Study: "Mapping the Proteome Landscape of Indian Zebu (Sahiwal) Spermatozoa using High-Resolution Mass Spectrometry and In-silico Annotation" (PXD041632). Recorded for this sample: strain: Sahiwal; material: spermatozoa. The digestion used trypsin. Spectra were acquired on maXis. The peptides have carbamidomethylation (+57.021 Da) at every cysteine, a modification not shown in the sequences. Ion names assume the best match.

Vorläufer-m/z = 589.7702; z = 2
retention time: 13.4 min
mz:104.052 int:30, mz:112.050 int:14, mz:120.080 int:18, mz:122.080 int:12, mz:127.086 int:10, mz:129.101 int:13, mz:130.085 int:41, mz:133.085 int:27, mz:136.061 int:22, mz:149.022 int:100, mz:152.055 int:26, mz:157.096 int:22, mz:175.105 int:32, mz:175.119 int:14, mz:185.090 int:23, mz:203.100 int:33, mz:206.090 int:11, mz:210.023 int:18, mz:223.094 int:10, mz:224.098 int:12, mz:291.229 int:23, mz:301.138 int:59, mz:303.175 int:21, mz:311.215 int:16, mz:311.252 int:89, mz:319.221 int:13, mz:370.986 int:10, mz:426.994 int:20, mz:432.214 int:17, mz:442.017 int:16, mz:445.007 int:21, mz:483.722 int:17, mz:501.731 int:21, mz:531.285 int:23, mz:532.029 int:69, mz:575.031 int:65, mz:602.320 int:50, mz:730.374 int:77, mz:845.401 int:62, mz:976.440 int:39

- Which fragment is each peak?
  175.119 = y(1), 303.175 = y(3), 432.214 = y(4), 531.285 = y(5), 602.320 = y(6), 730.374 = y(8), 845.401 = y(9), 976.440 = y(10), 203.100 = b(2), 185.090 = b(2)-H2O, 175.105 = a(2), 104.052 = imm. M

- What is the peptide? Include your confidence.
  1. TTMDGAAVEAGR: secure, 99%

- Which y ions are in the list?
  y1, y3, y4, y5, y6, y8, y9 and y10.

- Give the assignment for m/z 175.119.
  The ion y(1) gives the peak at m/z 175.119; it corresponds to the last residue (R), charge 1+.

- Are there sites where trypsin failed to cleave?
  No site was missed.